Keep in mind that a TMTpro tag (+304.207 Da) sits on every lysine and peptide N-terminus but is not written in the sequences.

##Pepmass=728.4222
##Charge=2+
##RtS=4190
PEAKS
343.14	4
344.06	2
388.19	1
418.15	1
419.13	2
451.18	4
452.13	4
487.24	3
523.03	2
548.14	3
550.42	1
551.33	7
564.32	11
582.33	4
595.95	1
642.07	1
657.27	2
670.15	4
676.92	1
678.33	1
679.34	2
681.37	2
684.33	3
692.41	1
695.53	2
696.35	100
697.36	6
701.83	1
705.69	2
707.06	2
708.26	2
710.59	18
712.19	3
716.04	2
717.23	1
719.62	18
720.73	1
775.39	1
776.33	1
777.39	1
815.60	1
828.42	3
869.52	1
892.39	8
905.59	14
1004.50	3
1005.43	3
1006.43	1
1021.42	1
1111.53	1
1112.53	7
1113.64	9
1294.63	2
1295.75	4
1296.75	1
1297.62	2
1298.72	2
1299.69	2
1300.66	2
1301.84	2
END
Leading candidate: M[Oxidation]VPEDIK (0.95)
Chemical formula: C52[13C]14H112N10[15N]4O19S; Theoretical neutral mass: 1454.8300 Da; Error: -0.1 ppm; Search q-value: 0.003; Neutral mass: 1454.830 Da; Stretches of unproven order: P3-D5
Ions assigned:
451.18 → y1
452.13 → b1
551.33 → b2
564.32 → y2
719.62 → prec-H2O^2+
892.39 → b5
905.59 → y5
1004.50 → y6
1005.43 → b6
1006.43 → b6 isotope

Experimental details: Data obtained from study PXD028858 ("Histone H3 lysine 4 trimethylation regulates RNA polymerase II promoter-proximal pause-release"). Sample from Mus musculus. The sample: strain: E14 embryonic stem cells, DPY30-mAID; material: cells; extract: immunoprecipitate; mixed conditions: vehicle (DMSO) 0 h and auxin 8 h; anti-RNA polymerase II and IgG control pull-downs. Protease used: trypsin. Acquired on Orbitrap Fusion Lumos with CID. Fragment m/z values are accurate only to about 0.5.